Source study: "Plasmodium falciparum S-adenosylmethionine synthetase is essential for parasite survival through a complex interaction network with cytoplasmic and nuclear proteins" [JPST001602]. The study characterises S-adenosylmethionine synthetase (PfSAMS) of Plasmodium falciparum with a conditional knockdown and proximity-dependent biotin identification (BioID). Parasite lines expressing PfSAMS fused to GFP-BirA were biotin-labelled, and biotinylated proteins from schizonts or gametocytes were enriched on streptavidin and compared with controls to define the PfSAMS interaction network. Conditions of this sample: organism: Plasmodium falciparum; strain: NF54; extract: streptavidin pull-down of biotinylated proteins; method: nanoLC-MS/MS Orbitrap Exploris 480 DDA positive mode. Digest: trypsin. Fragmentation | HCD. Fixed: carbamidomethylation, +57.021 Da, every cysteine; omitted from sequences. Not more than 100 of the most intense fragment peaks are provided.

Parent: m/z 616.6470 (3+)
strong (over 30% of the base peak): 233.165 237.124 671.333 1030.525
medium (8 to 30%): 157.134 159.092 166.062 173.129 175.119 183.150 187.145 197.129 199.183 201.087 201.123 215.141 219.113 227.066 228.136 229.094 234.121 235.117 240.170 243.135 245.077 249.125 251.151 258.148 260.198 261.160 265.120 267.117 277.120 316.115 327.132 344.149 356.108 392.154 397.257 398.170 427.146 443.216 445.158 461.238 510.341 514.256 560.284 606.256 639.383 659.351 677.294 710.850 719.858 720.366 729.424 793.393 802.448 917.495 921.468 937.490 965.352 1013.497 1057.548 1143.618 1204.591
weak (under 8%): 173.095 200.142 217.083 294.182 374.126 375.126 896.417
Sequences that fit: {"IFEDEAINNYELHIK": "99%"}
Calculated monoisotopic mass: 1846.9101 Da; Error: +4.9 ppm; Explained intensity: 25%; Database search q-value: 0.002
Marked peaks: 233.17 = a2; 260.20 = y2; 261.16 = b2; 316.12 = internal-DEA; 392.15 = internal-NNY; 397.26 = y3; 445.16 = internal-EDEA; 510.34 = y4; 639.38 = y5; 802.45 = y6; 1030.53 = y8; 1143.62 = y9